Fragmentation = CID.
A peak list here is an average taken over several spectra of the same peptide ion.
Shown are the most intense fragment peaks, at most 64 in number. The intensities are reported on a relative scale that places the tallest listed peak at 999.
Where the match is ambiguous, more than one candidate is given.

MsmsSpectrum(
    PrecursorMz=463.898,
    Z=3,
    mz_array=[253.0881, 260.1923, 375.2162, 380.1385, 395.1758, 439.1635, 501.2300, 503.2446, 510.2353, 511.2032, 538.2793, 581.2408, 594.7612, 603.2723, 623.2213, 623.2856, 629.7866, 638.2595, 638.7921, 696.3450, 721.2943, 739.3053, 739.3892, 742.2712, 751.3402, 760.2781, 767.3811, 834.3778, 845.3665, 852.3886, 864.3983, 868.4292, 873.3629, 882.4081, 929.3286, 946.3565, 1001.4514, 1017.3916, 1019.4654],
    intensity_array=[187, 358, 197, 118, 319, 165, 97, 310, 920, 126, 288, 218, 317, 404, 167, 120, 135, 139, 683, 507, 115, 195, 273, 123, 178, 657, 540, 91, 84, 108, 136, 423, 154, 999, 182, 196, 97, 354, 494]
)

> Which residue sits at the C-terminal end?
Lysine, symbol K.

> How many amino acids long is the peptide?
The peptide is 12 residues long.

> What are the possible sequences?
{"LAWHDAGTYDLK": "very high"}

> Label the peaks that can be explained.
253.09: internal HD; 260.19: y2; 375.22: y3; 380.14: internal TYD; 395.18: internal AWH; 439.16: internal WHD; 501.23: y9-H2O^2; 510.24: y9^2; 538.28: y4; 594.76: y10-NH3^2; 603.27: y10^2; 623.29: b5; 629.79: y11-H2O^2; 638.79: y11^2; 696.35: y6; 751.34: b7; 767.38: y7; 834.38: b8-H2O; 852.39: b8; 864.40: y8-H2O; 882.41: y8; 1001.45: y9-H2O; 1019.47: y9

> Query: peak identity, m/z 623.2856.
Peak m/z 623.2856 -> b5: the first 5 residues (LAWHD), charge 1+.